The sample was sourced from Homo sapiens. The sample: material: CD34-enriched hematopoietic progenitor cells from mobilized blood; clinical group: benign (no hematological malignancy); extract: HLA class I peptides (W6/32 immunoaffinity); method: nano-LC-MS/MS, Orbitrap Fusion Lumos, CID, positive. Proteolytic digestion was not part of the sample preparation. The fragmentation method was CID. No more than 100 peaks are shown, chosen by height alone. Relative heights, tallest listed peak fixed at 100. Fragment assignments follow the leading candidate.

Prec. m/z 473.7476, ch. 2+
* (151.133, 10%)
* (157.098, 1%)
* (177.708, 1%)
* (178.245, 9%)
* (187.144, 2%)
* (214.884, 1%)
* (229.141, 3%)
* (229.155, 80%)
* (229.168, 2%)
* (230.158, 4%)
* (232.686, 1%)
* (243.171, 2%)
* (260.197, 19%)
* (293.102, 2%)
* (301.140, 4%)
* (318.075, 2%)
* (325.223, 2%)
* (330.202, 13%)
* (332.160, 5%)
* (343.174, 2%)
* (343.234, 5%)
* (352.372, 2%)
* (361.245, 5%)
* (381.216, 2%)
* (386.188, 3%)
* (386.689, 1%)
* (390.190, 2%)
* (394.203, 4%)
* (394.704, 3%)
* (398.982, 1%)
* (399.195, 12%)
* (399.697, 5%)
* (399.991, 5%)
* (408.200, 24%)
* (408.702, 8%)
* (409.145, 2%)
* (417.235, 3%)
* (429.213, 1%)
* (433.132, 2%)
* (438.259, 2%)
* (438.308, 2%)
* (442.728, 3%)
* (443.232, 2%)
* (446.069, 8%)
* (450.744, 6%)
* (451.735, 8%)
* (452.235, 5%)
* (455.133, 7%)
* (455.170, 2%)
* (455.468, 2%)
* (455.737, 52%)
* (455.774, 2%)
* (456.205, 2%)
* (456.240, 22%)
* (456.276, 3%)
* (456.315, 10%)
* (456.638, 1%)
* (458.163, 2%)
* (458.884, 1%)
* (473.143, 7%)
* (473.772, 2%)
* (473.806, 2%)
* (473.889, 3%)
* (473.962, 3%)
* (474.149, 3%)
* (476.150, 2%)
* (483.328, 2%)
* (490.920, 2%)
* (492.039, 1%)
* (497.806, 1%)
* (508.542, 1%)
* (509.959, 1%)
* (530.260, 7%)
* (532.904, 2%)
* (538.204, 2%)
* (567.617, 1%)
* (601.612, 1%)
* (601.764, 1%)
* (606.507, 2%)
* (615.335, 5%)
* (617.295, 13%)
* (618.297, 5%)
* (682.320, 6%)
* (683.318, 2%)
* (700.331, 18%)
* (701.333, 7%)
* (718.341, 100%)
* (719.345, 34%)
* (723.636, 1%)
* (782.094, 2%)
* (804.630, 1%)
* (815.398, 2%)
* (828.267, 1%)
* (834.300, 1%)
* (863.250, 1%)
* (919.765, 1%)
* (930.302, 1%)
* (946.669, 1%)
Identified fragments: y(2) 229.155, y(3) 330.202, y(4) 417.235, y(6) 615.335, b(3) 332.160, b(4) 429.213, b(5) 530.260, b(6) 617.295, b(7) 718.341, b(8) 815.398, b(7)-H2O 700.331, a(2) 157.098, int(PFPT) 443.232, y(2) isotope 230.158, b(6) isotope 618.297, b(7)-H2O isotope 701.333, b(7) isotope 719.345
Leading candidate: SPFPTSTPL [99%]
Mods: none
Cleavages seen: 6 of 8
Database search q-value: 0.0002
Protein: Chromatin assembly factor 1 subunit A (CHAF1A, Q13111)
Location: 310-318
Organism: Homo sapiens